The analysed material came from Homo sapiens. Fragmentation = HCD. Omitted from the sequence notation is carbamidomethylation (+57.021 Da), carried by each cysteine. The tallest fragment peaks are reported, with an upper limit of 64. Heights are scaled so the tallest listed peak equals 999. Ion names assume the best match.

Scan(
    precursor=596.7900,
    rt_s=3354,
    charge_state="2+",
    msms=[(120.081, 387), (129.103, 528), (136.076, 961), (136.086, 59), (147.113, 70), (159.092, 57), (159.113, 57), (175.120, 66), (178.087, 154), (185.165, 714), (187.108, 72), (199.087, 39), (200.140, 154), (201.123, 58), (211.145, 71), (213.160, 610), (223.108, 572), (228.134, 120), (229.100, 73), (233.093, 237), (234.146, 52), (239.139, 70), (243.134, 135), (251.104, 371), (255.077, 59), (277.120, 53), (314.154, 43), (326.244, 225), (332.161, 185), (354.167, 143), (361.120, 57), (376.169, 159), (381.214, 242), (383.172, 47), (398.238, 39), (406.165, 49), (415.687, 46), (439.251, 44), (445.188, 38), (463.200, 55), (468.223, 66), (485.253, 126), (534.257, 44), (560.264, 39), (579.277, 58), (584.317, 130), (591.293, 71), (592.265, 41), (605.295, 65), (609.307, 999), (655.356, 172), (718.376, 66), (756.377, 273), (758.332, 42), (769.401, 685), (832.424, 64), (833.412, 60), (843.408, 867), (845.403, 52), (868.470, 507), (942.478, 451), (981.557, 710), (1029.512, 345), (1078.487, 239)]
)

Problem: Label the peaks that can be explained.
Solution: 120.081 F immonium, 129.103 y1-H2O+, 136.076 Y immonium, 147.113 y1+, 159.113 internal-SV-CO, 187.108 internal-SV, 223.108 a2+, 229.100 internal-PM, 233.093 b2-H2O+, 234.146 y2+, 251.104 b2+, 332.161 b3-H2O+, 376.169 internal-FPM, 381.214 y3+, 463.200 internal-SFPM, 591.293 y5-H2O+, 609.307 y5+, 756.377 y6+, 843.408 y7+, 942.478 y8+, 1029.512 y9+

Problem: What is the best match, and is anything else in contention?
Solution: YSVSFPMFSK
Probability: 99%